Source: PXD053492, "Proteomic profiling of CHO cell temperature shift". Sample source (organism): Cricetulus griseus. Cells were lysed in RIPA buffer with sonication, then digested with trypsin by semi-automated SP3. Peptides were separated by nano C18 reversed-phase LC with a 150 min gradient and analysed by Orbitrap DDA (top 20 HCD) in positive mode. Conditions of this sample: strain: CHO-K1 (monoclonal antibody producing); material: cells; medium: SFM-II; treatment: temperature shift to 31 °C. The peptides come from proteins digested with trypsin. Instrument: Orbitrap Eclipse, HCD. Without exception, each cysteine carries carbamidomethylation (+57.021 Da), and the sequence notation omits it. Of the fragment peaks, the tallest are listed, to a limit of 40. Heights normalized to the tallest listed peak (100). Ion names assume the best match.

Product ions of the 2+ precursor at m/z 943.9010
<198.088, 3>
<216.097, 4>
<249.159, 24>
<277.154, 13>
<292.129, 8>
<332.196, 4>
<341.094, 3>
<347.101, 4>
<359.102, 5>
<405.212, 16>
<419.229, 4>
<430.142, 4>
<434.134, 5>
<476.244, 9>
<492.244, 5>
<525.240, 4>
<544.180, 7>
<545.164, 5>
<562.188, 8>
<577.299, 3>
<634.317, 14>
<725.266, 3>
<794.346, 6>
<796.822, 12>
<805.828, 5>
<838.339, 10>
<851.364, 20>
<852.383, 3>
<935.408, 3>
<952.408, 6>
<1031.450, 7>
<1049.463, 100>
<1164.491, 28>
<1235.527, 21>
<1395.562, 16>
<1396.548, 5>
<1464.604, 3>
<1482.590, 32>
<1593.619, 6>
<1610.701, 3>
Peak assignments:
y3 +NAK	332.20
y4 +S	419.23
y5 +G	476.24
y6 +T	577.30
y7 +G	634.32
y8 +C	794.35
y9 +G	851.36
y10 +T	952.41
y11 +P	1049.46
y11²⁺	525.24
y12 +D	1164.49
y13 +A	1235.53
y14 +C	1395.56
y15 +S	1482.59
y16²⁺ +Q	805.83
b2 +LY	277.15
b3 +Q	405.21
b4 +S	492.24
b7 +CAD	838.34
y11-H2O	1031.45
y16-NH3	1593.62
y16-H2O²⁺	796.82
a2	249.16
internal-QS-H2O	198.09
internal-QS	216.10
internal-YQ	292.13
internal-CAD	347.10
internal-SCAD	434.13
Potential peptides:
1. LYQSCADPTGCGTGSNAK (prob. 99%)
Share of listed intensity explained: 88%
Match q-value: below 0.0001